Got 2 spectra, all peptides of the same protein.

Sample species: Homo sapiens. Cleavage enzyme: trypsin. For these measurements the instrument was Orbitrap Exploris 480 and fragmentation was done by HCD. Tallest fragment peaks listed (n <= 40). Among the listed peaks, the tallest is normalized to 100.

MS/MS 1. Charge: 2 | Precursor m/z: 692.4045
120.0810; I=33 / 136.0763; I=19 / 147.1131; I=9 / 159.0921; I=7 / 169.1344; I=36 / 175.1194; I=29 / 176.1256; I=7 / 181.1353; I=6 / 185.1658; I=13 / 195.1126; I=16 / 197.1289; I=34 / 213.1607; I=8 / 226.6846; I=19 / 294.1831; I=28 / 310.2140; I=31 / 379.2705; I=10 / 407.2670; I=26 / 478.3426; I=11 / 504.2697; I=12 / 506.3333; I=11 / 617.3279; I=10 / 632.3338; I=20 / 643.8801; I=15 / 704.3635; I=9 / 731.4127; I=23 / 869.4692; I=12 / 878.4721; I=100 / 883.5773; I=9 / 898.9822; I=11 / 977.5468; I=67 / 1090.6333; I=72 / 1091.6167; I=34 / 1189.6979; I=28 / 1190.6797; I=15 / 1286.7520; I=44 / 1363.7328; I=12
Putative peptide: PPVLVFVQSIER, almost certain
Identified fragments: 120.0810 = F immonium | 169.1344 = int PV-CO | 175.1194 = y1 | 185.1658 = int VL-CO | 195.1126 = b2 | 197.1289 = int PV | 213.1607 = int VL | 294.1831 = b3 | 310.2140 = int PVL | 379.2705 = a4 | 407.2670 = b4 | 478.3426 = a5 | 504.2697 = y4 | 506.3333 = b5 | 632.3338 = y5 | 643.8801 = y11(2+) | 731.4127 = y6 | 878.4721 = y7 | 977.5468 = y8 | 1090.6333 = y9 | 1189.6979 = y10 | 1286.7520 = y11

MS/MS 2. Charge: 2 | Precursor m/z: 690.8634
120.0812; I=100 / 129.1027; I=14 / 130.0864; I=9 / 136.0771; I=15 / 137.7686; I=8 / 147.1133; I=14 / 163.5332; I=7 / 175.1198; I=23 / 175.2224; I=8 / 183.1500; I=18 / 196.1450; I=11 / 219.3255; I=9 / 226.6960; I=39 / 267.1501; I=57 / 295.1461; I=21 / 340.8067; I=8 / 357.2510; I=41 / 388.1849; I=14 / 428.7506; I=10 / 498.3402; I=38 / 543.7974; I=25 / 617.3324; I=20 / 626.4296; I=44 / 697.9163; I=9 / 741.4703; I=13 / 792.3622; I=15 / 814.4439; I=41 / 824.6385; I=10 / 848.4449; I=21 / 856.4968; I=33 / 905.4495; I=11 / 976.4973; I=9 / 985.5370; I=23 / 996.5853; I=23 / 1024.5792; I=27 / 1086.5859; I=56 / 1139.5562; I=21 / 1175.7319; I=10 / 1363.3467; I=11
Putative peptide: FFTEDDKPLLR, almost certain
Identified fragments: 120.0812 = F immonium | 175.1198 = y1 | 267.1501 = a2 | 295.1461 = b2 | 428.7506 = y7(2+) | 498.3402 = y4 | 543.7974 = y9(2+) | 617.3324 = y10(2+) | 741.4703 = y6 | 856.4968 = y7 | 985.5370 = y8 | 1086.5859 = y9

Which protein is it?
Probable ATP-dependent RNA helicase DDX52 (DDX52, Q9Y2R4).

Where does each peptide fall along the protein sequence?
PPVLVFVQSIER (413-424), FFTEDDKPLLR (515-525).

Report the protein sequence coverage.
That is 23 of 599 residues, so 4%.